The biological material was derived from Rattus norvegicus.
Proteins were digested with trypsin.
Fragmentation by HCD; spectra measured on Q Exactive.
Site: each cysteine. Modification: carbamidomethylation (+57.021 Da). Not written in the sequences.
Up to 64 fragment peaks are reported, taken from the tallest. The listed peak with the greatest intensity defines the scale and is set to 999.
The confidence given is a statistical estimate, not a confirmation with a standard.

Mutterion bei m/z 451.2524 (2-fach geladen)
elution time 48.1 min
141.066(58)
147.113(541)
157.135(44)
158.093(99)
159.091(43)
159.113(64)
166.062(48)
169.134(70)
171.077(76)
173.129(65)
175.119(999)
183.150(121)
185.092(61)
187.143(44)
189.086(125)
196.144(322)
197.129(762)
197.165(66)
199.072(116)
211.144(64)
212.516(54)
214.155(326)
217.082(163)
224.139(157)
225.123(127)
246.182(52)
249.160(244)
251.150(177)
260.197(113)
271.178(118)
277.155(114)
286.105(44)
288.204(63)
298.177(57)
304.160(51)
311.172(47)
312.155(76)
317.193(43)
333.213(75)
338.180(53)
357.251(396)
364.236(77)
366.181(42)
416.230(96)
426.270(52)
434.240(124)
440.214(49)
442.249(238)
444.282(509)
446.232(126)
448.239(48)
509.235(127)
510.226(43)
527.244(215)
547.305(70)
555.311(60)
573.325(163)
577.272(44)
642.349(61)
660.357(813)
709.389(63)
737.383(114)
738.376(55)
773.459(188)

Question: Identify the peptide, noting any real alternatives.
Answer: QLSESPLK (confidence 99%)

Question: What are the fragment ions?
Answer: y1 at 147.11 | int. PL-CO at 183.15 | int. SP at 185.09 | int. SE-CO at 189.09 | int. SE-H2O at 199.07 | int. PL at 211.14 | a2 at 214.16 | int. SE at 217.08 | b2-H2O at 224.14 | b2-NH3 at 225.12 | y2 at 260.20 | int. SPL at 298.18 | b3-H2O at 311.17 | b3-NH3 at 312.16 | y3 at 357.25 | y4-H2O at 426.27 | b4-H2O at 440.21 | parent-H2O(2+) at 442.25 | y4 at 444.28 | b5-H2O at 527.24 | y5-H2O at 555.31 | y5 at 573.33 | y6-H2O at 642.35 | y6 at 660.36 | b7-H2O at 737.38